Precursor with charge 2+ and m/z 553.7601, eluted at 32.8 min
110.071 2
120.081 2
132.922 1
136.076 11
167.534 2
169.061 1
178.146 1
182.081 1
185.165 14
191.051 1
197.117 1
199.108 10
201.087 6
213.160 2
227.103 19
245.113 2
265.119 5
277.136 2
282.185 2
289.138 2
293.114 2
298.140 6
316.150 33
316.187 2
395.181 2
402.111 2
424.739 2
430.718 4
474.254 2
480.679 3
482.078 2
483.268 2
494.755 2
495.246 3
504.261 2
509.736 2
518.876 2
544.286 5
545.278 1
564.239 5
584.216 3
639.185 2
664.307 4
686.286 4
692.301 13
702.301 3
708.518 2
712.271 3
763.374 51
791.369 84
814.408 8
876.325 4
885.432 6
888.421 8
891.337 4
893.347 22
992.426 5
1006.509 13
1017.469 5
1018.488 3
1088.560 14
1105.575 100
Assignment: YEDRQVPEA, probability 99%
Modifications: none
Molecular formula: C47H71N13O18
Calculated mass: 1105.5040 Da
Error: +1.5 ppm
Explained intensity: 45%
Bond coverage: 6 of 8
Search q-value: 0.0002
Protein match: Septin-1 (SEPTIN1, Q8WYJ6)
Residues: 56-64
Species: Homo sapiens
Residues whose order the peaks leave open: Y1-E2, D3-R4
Peaks accounted for: 316.150 -> y(3) | 814.408 -> y(7) | 293.114 -> b(2) | 564.239 -> b(4) | 692.301 -> b(5) | 791.369 -> b(6) | 888.421 -> b(7) | 1017.469 -> b(8) | 201.087 -> y(2)-H2O | 298.140 -> y(3)-H2O | 265.119 -> a(2) | 664.307 -> a(5) | 763.374 -> a(6) | 136.076 -> imm. Y

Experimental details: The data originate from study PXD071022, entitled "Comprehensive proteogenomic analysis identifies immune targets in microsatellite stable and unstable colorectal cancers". The origin of the sample is Homo sapiens. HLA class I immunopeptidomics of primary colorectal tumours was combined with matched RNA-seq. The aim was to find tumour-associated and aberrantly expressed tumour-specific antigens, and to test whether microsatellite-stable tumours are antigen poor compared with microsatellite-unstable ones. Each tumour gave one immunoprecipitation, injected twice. Prep note: protease digestion skipped. These spectra were measured on Orbitrap Ascend.